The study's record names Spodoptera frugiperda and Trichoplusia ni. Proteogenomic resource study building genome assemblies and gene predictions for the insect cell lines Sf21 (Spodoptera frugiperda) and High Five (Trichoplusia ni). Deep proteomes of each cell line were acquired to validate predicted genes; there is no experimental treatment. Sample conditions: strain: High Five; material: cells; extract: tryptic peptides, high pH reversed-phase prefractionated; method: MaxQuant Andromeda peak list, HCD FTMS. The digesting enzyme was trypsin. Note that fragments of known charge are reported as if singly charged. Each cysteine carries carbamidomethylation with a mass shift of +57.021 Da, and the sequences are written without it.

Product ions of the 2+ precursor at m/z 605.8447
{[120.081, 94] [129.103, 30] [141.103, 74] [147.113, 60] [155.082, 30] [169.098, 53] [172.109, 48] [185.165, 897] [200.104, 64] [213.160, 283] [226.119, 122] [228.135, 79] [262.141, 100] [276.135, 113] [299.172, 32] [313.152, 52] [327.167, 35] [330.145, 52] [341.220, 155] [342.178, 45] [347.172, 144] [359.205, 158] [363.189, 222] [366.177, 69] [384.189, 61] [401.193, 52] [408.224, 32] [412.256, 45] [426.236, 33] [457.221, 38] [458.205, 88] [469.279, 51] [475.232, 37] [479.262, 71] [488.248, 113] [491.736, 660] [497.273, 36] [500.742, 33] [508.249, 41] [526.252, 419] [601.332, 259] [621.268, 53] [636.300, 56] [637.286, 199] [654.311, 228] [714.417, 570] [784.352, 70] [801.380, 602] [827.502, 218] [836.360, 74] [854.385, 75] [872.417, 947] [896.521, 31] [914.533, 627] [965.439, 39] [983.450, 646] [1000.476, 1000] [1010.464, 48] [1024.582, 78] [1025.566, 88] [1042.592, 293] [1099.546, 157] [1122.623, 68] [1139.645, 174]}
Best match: APQSIIIEPSR, 99%
Modifications: none
Explained intensity: 28%
Bonds covered: 8 of 10
Source protein: ATP-dependent RNA helicase (LOC113502953, A0A7E5WII5)
Position in protein: 284-294
Observed mass: 1209.675 Da
Annotation:
{[120.081, 94][?] [129.103, 30][?] [141.103, 74][a2] [147.113, 60][?] [155.082, 30][?] [169.098, 53][b2] [172.109, 48][?] [185.165, 897][?] [200.104, 64][?] [213.160, 283][?] [226.119, 122][?] [228.135, 79][?] [262.141, 100][?] [276.135, 113][?] [299.172, 32][?] [313.152, 52][int(PQS)] [327.167, 35][?] [330.145, 52][?] [341.220, 155][?] [342.178, 45][y3-NH3] [347.172, 144][?] [359.205, 158][y3] [363.189, 222][?] [366.177, 69][b4-H2O] [384.189, 61][b4] [401.193, 52][?] [408.224, 32][?] [412.256, 45][?] [426.236, 33][int(PQSI)] [457.221, 38][?] [458.205, 88][?] [469.279, 51][a5] [475.232, 37][?] [479.262, 71][b5-H2O] [488.248, 113][y4] [491.736, 660][?] [497.273, 36][b5] [500.742, 33][?] [508.249, 41][?] [526.252, 419][?] [601.332, 259][y5] [621.268, 53][?] [636.300, 56][?] [637.286, 199][?] [654.311, 228][?] [714.417, 570][y6] [784.352, 70][?] [801.380, 602][?] [827.502, 218][y7] [836.360, 74][?] [854.385, 75][?] [872.417, 947][?] [896.521, 31][y8-H2O] [914.533, 627][y8] [965.439, 39][?] [983.450, 646][?] [1000.476, 1000][?] [1010.464, 48][?] [1024.582, 78][y9-H2O] [1025.566, 88][y9-NH3] [1042.592, 293][y9] [1099.546, 157][?] [1122.623, 68][y10-NH3] [1139.645, 174][y10]}